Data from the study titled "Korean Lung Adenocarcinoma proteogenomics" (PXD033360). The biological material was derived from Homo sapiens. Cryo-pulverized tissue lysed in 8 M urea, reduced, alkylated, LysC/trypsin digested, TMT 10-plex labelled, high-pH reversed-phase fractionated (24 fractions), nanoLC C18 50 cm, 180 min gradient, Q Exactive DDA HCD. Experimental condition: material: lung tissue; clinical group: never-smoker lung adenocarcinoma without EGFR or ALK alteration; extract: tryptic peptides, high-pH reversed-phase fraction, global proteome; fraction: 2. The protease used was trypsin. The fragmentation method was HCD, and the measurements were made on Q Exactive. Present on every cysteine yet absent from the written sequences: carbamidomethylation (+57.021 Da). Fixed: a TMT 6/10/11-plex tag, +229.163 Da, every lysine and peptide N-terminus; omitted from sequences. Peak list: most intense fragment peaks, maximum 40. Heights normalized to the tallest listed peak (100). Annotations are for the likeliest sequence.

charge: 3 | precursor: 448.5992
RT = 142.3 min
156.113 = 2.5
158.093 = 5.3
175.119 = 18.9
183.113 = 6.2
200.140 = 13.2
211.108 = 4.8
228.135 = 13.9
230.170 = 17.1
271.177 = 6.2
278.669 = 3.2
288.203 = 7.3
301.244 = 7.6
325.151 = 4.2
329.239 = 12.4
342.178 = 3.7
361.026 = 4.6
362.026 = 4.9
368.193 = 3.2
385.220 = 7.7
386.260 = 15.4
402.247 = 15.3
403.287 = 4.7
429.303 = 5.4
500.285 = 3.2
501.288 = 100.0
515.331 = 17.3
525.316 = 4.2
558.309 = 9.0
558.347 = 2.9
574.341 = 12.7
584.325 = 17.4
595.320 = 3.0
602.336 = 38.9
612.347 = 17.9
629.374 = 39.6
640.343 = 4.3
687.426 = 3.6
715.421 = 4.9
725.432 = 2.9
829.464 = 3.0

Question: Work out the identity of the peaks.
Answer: y1-NH3 158.093, y1 175.119, internal-LN-CO 200.140, internal-LN 228.135, whole tag 230.170, y2-NH3 271.177, y2 288.203, a1 301.244, b1 329.239, internal-NLN 342.178, y3-NH3 385.220, b2 386.260, y3 402.247, b3 501.288, y4 515.331, a4 574.341, b4-H2O 584.325, b4 602.336, y5-NH3 612.347, y5 629.374, a5 687.426, b5 715.421, y6-NH3 725.432, b6 829.464

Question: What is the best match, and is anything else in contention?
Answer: VGDTLNLNLR
Reliability: 0.99
Could also be: none